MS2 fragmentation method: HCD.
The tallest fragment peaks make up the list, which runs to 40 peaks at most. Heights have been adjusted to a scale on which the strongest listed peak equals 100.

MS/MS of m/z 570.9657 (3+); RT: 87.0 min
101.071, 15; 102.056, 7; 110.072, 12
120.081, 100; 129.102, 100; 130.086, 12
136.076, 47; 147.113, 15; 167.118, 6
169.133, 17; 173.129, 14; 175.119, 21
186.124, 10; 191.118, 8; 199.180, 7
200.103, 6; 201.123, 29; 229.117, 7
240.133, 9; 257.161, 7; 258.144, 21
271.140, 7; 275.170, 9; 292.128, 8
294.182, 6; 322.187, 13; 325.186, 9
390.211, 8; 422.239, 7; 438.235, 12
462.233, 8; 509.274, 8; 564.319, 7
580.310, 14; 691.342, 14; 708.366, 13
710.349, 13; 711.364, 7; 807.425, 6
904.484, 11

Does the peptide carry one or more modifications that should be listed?
No.

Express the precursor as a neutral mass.
1709.875 Da = 3 × (m/z − 1.00728).

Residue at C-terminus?
Lysine, symbol K.

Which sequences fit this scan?
FGKEFTPPVQAAYQK
Match probability: 99%

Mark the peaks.
147.113 y1
275.170 y2
438.235 y3
509.274 y4
580.310 y5
708.366 y6
807.425 y7
904.484 y8
462.233 b4
710.349 b6
129.102 y1-H2O
130.086 y1-NH3
257.161 y2-H2O
258.144 y2-NH3
691.342 y6-NH3
186.124 internal GK
200.103 internal QA
271.140 internal QAA
292.128 internal YQ
294.182 internal PPV
325.186 internal PVQ
422.239 internal PPVQ
101.071 immonium Q
102.056 immonium E
120.081 immonium F
136.076 immonium Y

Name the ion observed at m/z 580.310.
Assignment for m/z 580.310: y5, i.e. the last 5 residues (AAYQK), charge 1+.

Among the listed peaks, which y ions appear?
y1, y2, y3, y4, y5, y6, y7 and y8.

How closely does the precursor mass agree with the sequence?
We calculate m/z 570.9665, so the error is -1.4 ppm.